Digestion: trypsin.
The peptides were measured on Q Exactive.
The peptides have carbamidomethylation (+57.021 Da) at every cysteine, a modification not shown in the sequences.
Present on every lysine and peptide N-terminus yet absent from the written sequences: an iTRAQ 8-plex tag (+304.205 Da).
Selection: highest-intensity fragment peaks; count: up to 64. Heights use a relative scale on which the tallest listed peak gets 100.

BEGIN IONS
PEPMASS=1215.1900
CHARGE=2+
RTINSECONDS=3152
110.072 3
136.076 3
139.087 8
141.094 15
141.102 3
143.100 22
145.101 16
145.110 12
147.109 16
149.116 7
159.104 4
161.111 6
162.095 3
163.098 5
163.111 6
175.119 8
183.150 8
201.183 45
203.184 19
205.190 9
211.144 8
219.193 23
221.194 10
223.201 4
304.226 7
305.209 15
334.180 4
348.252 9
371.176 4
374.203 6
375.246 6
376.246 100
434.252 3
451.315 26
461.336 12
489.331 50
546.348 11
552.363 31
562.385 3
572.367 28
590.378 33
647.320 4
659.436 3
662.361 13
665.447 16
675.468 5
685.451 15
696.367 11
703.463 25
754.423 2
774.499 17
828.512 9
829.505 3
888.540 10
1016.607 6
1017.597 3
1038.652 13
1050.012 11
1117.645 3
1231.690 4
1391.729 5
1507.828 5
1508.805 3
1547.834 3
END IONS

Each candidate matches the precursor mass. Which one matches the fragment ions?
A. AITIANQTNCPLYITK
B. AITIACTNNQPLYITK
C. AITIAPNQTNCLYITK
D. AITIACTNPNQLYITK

Which one? A, AITIANQTNCPLYITK. Series b and y, matched ions: 15 for A, 11 for B, 9 for C and 9 for D.

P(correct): 99%
Peak assignments: 136.08 [Y immonium] | 183.15 [int(PL-CO)] | 211.14 [int(PL)] | 305.21 [cleaved tag] | 348.25 [a1] | 371.18 [int(CPL)] | 374.20 [int(PLY)] | 376.25 [b1] | 451.32 [y1] | 461.34 [a2] | 489.33 [b2] | 552.36 [y2] | 562.39 [a3] | 572.37 [b3-H2O] | 590.38 [b3] | 665.45 [y3] | 675.47 [a4] | 685.45 [b4-H2O] | 703.46 [b4] | 774.50 [b5] | 828.51 [y4] | 888.54 [b6] | 1016.61 [b7] | 1038.65 [y6] | 1117.65 [b8] | 1231.69 [b9] | 1391.73 [b10]